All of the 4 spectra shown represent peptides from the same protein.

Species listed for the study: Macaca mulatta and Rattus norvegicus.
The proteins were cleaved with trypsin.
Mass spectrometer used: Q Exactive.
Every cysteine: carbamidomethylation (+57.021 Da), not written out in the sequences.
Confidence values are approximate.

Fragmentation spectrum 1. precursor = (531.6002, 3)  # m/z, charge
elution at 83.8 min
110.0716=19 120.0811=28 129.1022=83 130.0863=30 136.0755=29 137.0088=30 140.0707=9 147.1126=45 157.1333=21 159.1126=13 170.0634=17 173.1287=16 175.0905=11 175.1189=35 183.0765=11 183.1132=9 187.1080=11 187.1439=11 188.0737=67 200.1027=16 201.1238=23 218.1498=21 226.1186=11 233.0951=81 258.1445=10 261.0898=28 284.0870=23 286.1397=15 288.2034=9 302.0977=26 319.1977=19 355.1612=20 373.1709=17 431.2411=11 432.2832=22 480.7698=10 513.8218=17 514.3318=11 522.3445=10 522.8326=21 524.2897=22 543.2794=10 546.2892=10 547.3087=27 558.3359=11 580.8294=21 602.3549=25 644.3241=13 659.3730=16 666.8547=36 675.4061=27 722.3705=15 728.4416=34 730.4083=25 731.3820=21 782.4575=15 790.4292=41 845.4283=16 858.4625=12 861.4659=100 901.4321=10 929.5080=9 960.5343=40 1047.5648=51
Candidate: MEGDLSVADKDLTAK (99%)
Peak annotations: y1-H2O (129.1022) | y1-NH3 (130.0863) | y1 (147.1126) | int SV-CO (159.1126) | int SV (187.1080) | y2-NH3 (201.1238) | y2 (218.1498) | a2 (233.0951) | int SVA (258.1445) | b2 (261.0898) | int EGD-H2O (284.0870) | int GDL (286.1397) | int EGD (302.0977) | y3 (319.1977) | int GDLS (373.1709) | y8²⁺ (431.2411) | y4 (432.2832) | y9²⁺ (480.7698) | y10²⁺ (524.2897) | y5 (547.3087) | y11²⁺ (580.8294) | y13²⁺ (666.8547) | y6 (675.4061) | y14-H2O²⁺ (722.3705) | y14²⁺ (731.3820) | y7 (790.4292) | y8 (861.4659) | y9 (960.5343) | y10 (1047.5648)

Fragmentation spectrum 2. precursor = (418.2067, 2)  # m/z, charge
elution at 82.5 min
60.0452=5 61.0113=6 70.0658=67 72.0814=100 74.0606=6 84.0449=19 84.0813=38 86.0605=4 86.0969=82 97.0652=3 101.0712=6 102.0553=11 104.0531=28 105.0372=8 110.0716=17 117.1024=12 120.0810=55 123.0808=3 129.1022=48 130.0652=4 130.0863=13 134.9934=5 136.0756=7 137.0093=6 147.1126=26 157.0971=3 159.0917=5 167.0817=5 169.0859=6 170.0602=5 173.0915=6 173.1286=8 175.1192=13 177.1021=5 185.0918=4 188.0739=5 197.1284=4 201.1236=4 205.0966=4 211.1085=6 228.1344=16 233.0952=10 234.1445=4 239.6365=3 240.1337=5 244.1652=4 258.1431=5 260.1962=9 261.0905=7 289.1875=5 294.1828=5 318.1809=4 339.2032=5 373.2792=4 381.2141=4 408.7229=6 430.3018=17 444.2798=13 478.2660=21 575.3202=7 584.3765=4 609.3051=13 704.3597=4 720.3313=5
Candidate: MEMPSLK (99%)
Peak annotations: S immonium (60.0452) | P immonium (70.0658) | E-H2O immonium (84.0449) | K-NH3 immonium (84.0813) | L/I immonium (86.0969) | E immonium (102.0553) | M immonium (104.0531) | y1-H2O (129.1022) | y1-NH3 (130.0863) | y1 (147.1126) | a2 (233.0952) | y2 (260.1962) | b2 (261.0905) | y4 (444.2798) | y5 (575.3202) | y6 (704.3597)

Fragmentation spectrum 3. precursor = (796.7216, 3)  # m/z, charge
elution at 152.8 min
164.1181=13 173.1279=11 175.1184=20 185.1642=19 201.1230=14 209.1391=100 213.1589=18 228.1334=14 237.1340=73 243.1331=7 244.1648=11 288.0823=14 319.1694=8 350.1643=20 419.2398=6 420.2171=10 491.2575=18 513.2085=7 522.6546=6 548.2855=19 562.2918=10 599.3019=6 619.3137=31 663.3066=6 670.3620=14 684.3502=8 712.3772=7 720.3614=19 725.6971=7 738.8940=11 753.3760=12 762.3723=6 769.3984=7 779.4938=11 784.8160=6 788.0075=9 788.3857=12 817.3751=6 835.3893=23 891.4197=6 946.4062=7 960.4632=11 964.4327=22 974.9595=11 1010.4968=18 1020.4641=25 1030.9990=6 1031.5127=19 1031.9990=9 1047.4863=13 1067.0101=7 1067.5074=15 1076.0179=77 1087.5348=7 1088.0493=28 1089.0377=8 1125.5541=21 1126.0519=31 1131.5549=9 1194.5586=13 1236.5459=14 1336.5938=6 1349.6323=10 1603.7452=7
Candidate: AGVLEELGPWGDSLEDTGAATGSR (90%)
Peak annotations: y1 (175.1184) | b3 (228.1334) | y3 (319.1694) | y4 (420.2171) | y5 (491.2575) | y6 (562.2918) | b6 (599.3019) | y7 (619.3137) | b7 (712.3772) | y8 (720.3614) | b8 (769.3984) | y9-H2O (817.3751) | y9 (835.3893) | y10 (964.4327) | prec²⁺ (1194.5586) | y14 (1336.5938)

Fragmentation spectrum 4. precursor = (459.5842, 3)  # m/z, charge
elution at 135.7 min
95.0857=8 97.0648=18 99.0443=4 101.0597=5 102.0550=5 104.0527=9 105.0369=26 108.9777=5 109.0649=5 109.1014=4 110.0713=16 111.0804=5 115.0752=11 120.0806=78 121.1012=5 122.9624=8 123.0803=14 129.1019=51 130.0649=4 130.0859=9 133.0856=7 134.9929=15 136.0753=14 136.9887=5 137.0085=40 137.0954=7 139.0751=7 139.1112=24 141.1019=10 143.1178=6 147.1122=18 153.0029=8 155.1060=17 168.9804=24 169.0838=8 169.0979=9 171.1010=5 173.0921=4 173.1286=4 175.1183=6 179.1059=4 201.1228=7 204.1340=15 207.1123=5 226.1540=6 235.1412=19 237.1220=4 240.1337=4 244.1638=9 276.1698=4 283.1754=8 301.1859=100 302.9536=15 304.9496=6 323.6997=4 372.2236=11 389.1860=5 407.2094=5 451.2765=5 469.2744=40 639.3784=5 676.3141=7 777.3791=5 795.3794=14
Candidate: FKMPSFGLPAPGK (99%)
Peak annotations: M immonium (104.0527) | F immonium (120.0806) | y1-H2O (129.1019) | y1-NH3 (130.0859) | int PA-CO (141.1019) | y1 (147.1122) | int PA (169.0979) | y2 (204.1340) | y5²⁺ (235.1412) | b2 (276.1698) | y3-H2O (283.1754) | y3 (301.1859) | y4 (372.2236) | b7-H2O²⁺ (389.1860) | b3 (407.2094) | y5 (469.2744) | y7 (639.3784) | b7-H2O (777.3791) | b7 (795.3794)

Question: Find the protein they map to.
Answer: AHNAK nucleoprotein 2 (AHNAK2, A0A5F7ZVU6, Macaca mulatta).